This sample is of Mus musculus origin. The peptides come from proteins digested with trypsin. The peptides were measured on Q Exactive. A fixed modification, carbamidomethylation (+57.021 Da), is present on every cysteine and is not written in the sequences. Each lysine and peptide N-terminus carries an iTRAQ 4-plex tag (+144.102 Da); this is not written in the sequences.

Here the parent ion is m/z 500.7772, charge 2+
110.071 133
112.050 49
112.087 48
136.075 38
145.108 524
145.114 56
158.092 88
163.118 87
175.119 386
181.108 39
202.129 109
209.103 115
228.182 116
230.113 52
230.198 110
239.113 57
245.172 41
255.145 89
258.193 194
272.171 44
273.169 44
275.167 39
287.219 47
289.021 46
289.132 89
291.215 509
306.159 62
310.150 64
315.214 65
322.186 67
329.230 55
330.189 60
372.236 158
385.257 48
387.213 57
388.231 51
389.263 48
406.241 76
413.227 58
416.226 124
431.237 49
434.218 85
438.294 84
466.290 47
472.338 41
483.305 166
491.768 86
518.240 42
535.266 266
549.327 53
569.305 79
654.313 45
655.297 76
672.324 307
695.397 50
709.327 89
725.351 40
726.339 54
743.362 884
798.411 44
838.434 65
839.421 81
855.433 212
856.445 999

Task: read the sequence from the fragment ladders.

The 2+ precursor ion, m/z 500.7772, has neutral mass 999.540 Da.

y series from the C-terminal end, starting value H2O + H+ (19.018):
y1 175.119: +156.101 = R
y2 306.159: +131.040 = M
y3 434.218: +128.059 = Q
y4 535.266: +101.048 = T
y5 672.324: +137.058 = H
y6 743.362: +71.038 = A
From the last y ion to the intact peptide (MH+): 257.19 = L/I with the terminal +144.10

b series from the N-terminal end, starting value H+ (1.007):
b1 258.193: +257.186 = L/I with the terminal +144.10
b2 329.230: +71.037 = A
b3 466.290: +137.060 = H
b5 695.397: +229.107 = a gap (could be Q + T, in either order)
Last b -> MH+ - H2O (whole peptide): 287.14 = a gap (could be M + R, or T + W, in either order)

Answer: the peptide is IAHTQMR, with calculated mass 999.541 Da. The mass differences alone cannot distinguish L from I.

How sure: firm, 99%
Fragment matches: H immonium 110.071; R-17 immonium 112.087; cleaved tag 145.108; y1-17 158.092; y1 175.119; int. AH-28 181.108; int. AH 209.103; int. TQ 230.113; a1 230.198; int. HT 239.113; b1 258.193; b4-18^2+ 275.167; y2-17 289.132; y2 306.159; int. AHT 310.150; b2 329.230; y3 434.218; a3 438.294; b3 466.290; precursor-18^2+ 491.768; y4-17 518.240; y4 535.266; b4-18 549.327; y5-18 654.313; y5-17 655.297; y5 672.324; b5 695.397; y6-18 725.351; y6-17 726.339; y6 743.362